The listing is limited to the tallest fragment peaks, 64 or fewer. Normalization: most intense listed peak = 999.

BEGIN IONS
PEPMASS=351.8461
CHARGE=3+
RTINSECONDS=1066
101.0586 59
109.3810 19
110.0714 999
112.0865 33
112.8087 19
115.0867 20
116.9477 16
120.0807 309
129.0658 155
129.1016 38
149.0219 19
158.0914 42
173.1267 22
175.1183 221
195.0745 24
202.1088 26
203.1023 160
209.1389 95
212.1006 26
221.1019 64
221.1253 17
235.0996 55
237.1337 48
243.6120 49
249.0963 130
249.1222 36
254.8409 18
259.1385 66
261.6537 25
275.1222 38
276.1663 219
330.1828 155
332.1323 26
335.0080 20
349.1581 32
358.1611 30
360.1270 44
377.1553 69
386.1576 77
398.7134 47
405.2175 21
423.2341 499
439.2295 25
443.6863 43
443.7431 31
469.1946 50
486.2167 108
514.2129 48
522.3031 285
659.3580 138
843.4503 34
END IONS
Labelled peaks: 175.12 -> y1, 276.17 -> y2, 423.23 -> y3, 522.30 -> y4, 261.65 -> y4^2, 659.36 -> y5, 330.18 -> y5^2, 398.71 -> y6^2, 158.09 -> y1-NH3, 259.14 -> y2-NH3, 405.22 -> y3-H2O, 377.16 -> b3-H2O, 514.21 -> b4-H2O, 209.14 -> int(HV-CO), 237.13 -> int(HV), 249.12 -> int(FT), 275.12 -> int(HH), 110.07 -> immonium H, 112.09 -> immonium R-NH3, 120.08 -> immonium F
Putative peptide: EQHHVFTR
Confidence: very strong
Lower-ranked matches: -
Modified residues: none
Formula: C46H68N16O13
Calculated mass: 1052.5152 Da
Mass error: +1.2 ppm
Explained intensity: 70%
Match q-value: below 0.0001
Protein: OmpA-like domain-containing protein (HMPREF9195_01671, A0AA87NRK1)
Neutral mass: 1052.516 Da

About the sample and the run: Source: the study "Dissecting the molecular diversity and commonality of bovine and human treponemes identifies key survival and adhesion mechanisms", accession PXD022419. Proteins were cut into peptides with trypsin. Data were collected on Q Exactive.